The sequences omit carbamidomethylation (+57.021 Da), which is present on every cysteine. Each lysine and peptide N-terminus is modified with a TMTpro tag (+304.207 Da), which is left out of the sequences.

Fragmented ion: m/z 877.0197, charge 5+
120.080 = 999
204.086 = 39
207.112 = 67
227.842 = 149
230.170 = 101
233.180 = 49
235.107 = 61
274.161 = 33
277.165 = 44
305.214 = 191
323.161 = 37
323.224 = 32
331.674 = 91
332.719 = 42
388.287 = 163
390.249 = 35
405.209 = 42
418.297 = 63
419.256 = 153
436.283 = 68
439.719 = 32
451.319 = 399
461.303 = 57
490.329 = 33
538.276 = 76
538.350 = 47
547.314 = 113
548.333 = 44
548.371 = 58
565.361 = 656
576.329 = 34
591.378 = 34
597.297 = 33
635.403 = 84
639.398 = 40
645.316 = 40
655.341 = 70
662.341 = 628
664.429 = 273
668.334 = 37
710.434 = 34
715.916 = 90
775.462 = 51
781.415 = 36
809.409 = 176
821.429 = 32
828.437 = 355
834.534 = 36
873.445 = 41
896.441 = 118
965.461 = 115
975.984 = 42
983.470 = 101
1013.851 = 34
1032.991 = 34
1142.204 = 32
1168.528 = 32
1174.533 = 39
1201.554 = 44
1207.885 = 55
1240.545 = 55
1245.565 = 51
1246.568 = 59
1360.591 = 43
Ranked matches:
- NQDFSSFDDTGKSS(ph)LGDM(ox)FS(ph)PIRDDAVVNK: low, 45%
- NQDFSSFDDTGKS(ph)SLGDM(ox)FS(ph)PIRDDAVVNK: very low, 30%
- NQDFSSFDDTGKS(ph)S(ph)LGDM(ox)FSPIRDDAVVNK: very low, 5%
Positional isomers that this scan does not fully resolve.
From protein: Protein NEDD1 (NEDD1, Q8NHV4)
Species: Homo sapiens
Precursor neutral mass: 4380.062 Da
Annotated peaks (first sequence): 120.080 = immonium F | 207.112 = internal-FS-CO | 235.107 = internal-FS | 305.214 = tag ion | 332.719 = y(3) 2+ | 419.256 = b(1) | 451.319 = y(1) | 490.329 = internal-GK | 547.314 = b(2) | 548.333 = y(2)-NH3 | 565.361 = y(2) | 591.378 = internal-TGK | 597.297 = internal-PIRDD | 645.316 = b(3)-NH3 | 662.341 = b(3) | 664.429 = y(3) | 668.334 = internal-PIRDDA | 715.916 = y(10) 2+ | 781.415 = a(4) | 809.409 = b(4) | 834.534 = y(5) | 896.441 = b(5) | 965.461 = b(6)-H2O | 975.984 = b(12) 2+ | 983.470 = b(6) | 1245.565 = b(8) | 1246.568 = b(8) isotope | 1360.591 = b(9)

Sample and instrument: Species: Homo sapiens. Cell pellets lysed in guanidine HCl, reduced, alkylated, LysC/trypsin digested, TMTpro 18-plex labelled and pooled; TiO2 phosphopeptide enrichment with flow-through kept; high-pH reversed-phase fractionation; Orbitrap LC-MS/MS with HCD MS2. Conditions of this sample: method: TMTpro 18-plex, Orbitrap HCD MS2. Digestion was done with trypsin. Fragmentation = HCD.